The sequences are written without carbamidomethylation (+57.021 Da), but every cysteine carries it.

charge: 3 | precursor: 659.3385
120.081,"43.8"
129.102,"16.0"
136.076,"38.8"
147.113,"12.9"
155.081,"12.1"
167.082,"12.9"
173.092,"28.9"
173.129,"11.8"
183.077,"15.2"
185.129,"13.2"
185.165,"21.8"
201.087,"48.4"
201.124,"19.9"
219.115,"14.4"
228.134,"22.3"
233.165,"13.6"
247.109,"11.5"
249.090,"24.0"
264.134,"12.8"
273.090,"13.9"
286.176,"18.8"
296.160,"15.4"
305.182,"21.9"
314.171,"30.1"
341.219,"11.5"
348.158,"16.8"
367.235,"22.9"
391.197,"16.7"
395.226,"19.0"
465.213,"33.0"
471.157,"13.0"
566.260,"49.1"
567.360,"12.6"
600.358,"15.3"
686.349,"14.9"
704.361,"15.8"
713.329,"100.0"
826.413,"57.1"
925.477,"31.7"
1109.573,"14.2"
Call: EALVQYVTM(ox)VIFTCSAK
Confidence: 0.99
Not ruled out: -
Molecular formula: C88H142N20O27S2
Explained intensity: 83%
Protein match: Polyunsaturated fatty acid lipoxygenase ALOX15B (ALOX15B, O15296)
Position in protein: 536-552
Stretches of unproven order: E1-A2, V4-Y6, V7-M9, S15-A16
Labelled peaks:
y(6): 713.329
y(7): 826.413
y(5): 566.260
b(2): 201.087
imm. F: 120.081
imm. Y: 136.076
y(4): 465.213
y(8): 925.477
b(3): 314.171
a(2): 173.092
int TM(ox): 249.090
int VQ: 228.134
y(3): 305.182
y(2)-NH3: 201.124
b(4)-H2O: 395.226
a(3): 286.176
int VTM(ox): 348.158
int VQY: 391.197
y(1)-H2O: 129.102
b(6): 704.361
b(3)-H2O: 296.160
b(2)-H2O: 183.077
b(6)-H2O: 686.349
int M(ox)V-CO: 219.115
y(10)-CH4SO: 1109.573
int AL: 185.129
y(1): 147.113
int LVQ: 341.219
int M(ox)V: 247.109

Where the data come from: Biological source: Homo sapiens. The sample: material: breast tumour tissue (FFPE) spiked with super-SILAC mix. Protein digestion was performed with trypsin. Fragment ions were generated by HCD.